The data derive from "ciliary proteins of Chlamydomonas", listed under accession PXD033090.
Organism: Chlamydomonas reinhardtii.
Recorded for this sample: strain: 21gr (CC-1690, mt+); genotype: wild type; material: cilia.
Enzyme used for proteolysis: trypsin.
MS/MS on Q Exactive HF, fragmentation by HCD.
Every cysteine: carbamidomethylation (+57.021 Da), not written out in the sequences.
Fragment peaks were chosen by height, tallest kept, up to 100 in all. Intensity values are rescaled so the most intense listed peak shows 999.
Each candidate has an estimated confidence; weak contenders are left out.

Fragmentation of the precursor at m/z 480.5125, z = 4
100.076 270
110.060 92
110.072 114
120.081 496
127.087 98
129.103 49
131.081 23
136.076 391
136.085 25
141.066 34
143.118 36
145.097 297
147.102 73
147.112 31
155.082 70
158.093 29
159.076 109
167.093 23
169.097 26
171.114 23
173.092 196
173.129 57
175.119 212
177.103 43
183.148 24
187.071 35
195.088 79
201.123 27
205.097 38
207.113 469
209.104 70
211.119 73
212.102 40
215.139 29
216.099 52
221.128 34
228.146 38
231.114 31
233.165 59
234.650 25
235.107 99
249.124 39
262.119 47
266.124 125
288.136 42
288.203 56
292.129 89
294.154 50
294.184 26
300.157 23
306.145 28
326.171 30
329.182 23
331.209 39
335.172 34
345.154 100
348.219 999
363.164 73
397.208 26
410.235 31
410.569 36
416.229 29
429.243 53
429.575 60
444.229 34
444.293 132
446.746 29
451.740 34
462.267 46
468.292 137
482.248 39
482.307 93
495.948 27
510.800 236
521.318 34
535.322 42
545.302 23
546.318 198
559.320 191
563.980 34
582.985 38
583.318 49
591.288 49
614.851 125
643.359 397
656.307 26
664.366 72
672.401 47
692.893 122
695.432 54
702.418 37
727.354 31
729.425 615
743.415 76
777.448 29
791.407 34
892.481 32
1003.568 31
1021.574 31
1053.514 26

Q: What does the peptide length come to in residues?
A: 19 amino acid residues.

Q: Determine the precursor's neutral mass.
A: Mass (neutral) 1918.021 Da, computed as (m/z − 1.00728) × 4.

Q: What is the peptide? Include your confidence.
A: ATGGFTVGHAPLDARPPVR
Match confidence: firm
Other candidates: none close

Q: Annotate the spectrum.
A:
348.22  y6++
120.08  immonium F
643.36  y12++
145.10  a2
510.80  y9++
175.12  y1
546.32  y10++
173.09  b2
468.29  y4
266.12  int GHA
614.85  y11++
692.89  y13++
110.07  immonium H
159.08  int TG
195.09  int GH
743.42  y14++
363.16  int TGGF
155.08  b2-H2O
209.10  int HA
429.58  y12+++ isotope
173.13  int TV-CO
695.43  y6
429.24  y12+++
216.10  int TGG
294.15  int VGH
583.32  y17+++ isotope
262.12  int GGF
177.10  int GF-CO
288.14  int GFT-H2O
212.10  b3-H2O
249.12  int FT
582.99  y17+++
228.15  int AR
205.10  int GF
410.57  y11+++ isotope
187.07  int DA
563.98  y16+++
221.13  int FT-CO
141.07  int TG-H2O
410.24  y11+++
231.11  int FT-H2O
1003.57  y9-NH3
326.17  int PLD
158.09  y1-NH3
306.15  int GFT
495.95  y14+++
201.12  int TV
397.21  int APLD
169.10  int AP
234.65  y4++
300.16  int LDA
131.08  int TG-CO
167.09  int GH-CO

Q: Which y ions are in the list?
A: y1, y4, y6, y9, y10, y11, y12, y13, y14, y16 and y17.

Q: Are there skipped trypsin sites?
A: Missed cleavages: none.

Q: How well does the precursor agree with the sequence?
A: Calculated m/z 480.5116 implies an error of +1.9 ppm.